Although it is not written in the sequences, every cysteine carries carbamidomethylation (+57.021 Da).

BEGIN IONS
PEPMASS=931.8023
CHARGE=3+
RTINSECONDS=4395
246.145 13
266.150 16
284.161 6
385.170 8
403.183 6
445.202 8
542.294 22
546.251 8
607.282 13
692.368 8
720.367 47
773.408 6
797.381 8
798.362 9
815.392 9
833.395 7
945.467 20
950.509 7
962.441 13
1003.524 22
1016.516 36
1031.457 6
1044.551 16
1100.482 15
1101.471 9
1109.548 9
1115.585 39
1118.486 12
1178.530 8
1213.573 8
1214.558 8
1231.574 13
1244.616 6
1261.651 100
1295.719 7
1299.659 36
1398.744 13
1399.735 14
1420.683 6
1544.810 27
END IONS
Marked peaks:
* 246.145 = y2+
* 266.150 = PSV-H2O internal
* 284.161 = PSV internal
* 403.183 = VESS internal
* 445.202 = b5+
* 542.294 = y5+
* 546.251 = b6+
* 607.282 = PDVTGH internal
* 815.392 = b9-H2O+
* 833.395 = b9+
* 950.509 = y9+
* 962.441 = b10+
* 1031.457 = b11-H2O+
* 1115.585 = y22-H2O++
* 1118.486 = b12-H2O+
* 1231.574 = b13-H2O+
* 1244.616 = y12-NH3+
* 1261.651 = y12+
* 1544.810 = y15+
Matches:
- STANATSTVESSLPSVPDVTGHLPQAVQ (confidence 0.90)
Formula: C118H193N33O45; Calculated monoisotopic mass: 2792.3828 Da; Error: +0.8 ppm; Matched intensity: 51%; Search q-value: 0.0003; Observed mass: 2792.385 Da; Termini: one end was not made by the enzyme; Order taken from the database: S1-A5, S7-V9, S11-L13, P14-V16, P17-V19, T20-L23, P24-A26, V27-Q28

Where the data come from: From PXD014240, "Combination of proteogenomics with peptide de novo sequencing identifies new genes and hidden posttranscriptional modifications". Sample from Sordaria macrospora. Conditions of this sample: strain: R19027 (wild type); genotype: wild type; genome: PRJNA391581; material: mycelium; time: 7 days; medium: BMM liquid medium; method: trypsin digestion, pH 8. Protein cleavage by trypsin.